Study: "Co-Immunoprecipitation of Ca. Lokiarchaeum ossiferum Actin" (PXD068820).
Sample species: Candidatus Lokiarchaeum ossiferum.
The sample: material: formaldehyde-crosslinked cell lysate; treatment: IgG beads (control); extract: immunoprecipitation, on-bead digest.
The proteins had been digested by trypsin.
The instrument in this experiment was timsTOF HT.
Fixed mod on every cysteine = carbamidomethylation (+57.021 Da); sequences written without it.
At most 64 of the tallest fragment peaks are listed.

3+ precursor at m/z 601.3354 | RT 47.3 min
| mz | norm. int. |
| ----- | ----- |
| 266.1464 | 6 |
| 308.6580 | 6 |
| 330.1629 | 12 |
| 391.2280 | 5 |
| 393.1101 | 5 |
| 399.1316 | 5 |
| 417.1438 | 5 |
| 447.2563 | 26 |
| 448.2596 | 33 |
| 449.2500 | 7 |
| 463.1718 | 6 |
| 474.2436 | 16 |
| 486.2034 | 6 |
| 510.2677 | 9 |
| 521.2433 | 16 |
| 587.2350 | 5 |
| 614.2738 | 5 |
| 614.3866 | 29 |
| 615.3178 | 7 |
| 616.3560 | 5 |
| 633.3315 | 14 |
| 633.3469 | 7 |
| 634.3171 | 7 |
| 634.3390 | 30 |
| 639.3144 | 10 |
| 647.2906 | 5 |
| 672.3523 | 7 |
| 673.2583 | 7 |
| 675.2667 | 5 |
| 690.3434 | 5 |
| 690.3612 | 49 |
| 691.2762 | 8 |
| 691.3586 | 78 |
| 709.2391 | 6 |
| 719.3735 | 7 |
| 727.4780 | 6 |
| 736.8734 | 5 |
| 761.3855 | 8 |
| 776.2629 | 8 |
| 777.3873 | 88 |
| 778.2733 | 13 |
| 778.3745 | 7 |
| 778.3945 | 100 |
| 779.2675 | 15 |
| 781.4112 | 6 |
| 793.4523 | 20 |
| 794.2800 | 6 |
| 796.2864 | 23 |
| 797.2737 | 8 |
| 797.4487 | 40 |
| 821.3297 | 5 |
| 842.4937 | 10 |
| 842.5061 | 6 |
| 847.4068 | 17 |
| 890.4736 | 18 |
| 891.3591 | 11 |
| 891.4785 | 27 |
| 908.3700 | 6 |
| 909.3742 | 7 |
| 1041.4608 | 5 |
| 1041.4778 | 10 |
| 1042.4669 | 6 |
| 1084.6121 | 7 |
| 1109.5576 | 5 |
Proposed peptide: AHPPAPFELDLPEIKK
Assignment confidence: probable, 90%
PTMs: none | Theoretical neutral mass: 1800.9774 Da | Precursor error: +3.9 ppm | Explained intensity: 14% | Cleavages seen: 8 of 15 | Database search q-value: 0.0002 | Order not fixed by the main ion series: A1-H2, P3-A5, P12-K16
Ions assigned: 797.4487 y14^2; 614.3866 y5; 847.4068 b8; 474.2436 b5; 842.4937 y7; 1084.6121 y9; 634.3171 b12-H2O^2; 727.4780 y6; 616.3560 y10^2